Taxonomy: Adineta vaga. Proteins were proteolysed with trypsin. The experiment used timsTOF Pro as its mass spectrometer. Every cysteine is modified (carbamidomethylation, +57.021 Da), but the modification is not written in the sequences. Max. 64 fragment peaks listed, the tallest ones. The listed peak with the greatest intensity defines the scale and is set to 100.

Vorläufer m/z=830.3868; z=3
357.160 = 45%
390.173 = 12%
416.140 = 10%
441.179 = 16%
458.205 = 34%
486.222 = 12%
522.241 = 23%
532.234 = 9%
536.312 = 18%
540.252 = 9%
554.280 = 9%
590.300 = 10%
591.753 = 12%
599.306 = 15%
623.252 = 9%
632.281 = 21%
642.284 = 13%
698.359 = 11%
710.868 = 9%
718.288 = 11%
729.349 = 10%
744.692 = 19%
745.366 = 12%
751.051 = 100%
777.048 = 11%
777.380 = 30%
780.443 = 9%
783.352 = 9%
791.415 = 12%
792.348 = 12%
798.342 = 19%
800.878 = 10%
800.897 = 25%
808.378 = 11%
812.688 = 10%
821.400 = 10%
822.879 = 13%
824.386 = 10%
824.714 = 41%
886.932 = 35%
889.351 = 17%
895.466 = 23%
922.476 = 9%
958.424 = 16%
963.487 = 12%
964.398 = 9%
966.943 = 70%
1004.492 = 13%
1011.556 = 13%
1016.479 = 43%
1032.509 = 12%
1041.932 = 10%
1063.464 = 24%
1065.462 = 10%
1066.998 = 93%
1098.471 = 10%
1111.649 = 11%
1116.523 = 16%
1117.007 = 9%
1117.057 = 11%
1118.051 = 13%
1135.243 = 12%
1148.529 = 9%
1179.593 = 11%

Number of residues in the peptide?
It has 21 residues.

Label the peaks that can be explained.
- y(4)+, 536.312
- y(6)+, 780.443
- y(7)+, 895.466
- y(8)+, 1032.509
- y(9)+, 1179.593
- y(9)++, 590.300
- y(13)++, 800.897
- y(15)++, 886.932
- y(16)++, 966.943
- y(17)++, 1016.479
- y(18)++, 1066.998
- y(19)++, 1116.523
- y(19)+++, 744.692
- b(3)+, 357.160
- b(4)+, 458.205
- b(8)+, 889.351
- b(11)++, 591.753
- b(18)++, 1041.932
- b(19)++, 1098.471
- y(16)-NH3++, 958.424
- p-H2O+++, 824.386
- p-NH3+++, 824.714

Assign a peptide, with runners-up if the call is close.
CPVTVCGDVHGQFHDLMELFK
Assignment confidence: 99%